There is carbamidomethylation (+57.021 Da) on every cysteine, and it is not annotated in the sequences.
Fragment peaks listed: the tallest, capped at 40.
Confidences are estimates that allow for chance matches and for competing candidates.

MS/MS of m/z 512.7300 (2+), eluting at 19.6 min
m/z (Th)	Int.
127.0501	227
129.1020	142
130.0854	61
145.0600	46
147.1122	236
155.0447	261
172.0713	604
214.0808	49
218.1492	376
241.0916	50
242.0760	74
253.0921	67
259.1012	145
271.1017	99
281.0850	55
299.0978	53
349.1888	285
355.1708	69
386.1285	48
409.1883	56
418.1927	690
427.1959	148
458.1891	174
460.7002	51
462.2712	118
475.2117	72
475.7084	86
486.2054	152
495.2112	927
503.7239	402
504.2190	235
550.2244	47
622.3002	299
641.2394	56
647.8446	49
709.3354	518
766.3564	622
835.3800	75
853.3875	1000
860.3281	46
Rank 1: GNSGSCLMAK (secure, 99%)
Monoisotopic mass: 1023.4478 Da | Mass error: -2.2 ppm | Bond coverage: 8 of 9 | Residues whose order the peaks leave open: G1-N2
Fragment ions:
127.0501 → internal-SG-H2O
129.1020 → y1-H2O+
130.0854 → y1-NH3+
145.0600 → internal-SG
147.1122 → y1+
155.0447 → b2-NH3+
172.0713 → b2+
218.1492 → y2+
241.0916 → b3-H2O+
242.0760 → b3-NH3+
259.1012 → b3+
299.0978 → b4-NH3+
349.1888 → y3+
355.1708 → y6++
386.1285 → b5-NH3+
418.1927 → y8-H2O++
427.1959 → y8++
462.2712 → y4+
475.2117 → y9-H2O++
475.7084 → y9-NH3++
503.7239 → precursor-H2O++
504.2190 → precursor-NH3++
622.3002 → y5+
709.3354 → y6+
766.3564 → y7+
835.3800 → y8-H2O+
853.3875 → y8+
860.3281 → b9-H2O+

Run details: Sample details: run type: standard. Fragmentation method: HCD. Sample: chemically synthesised peptides.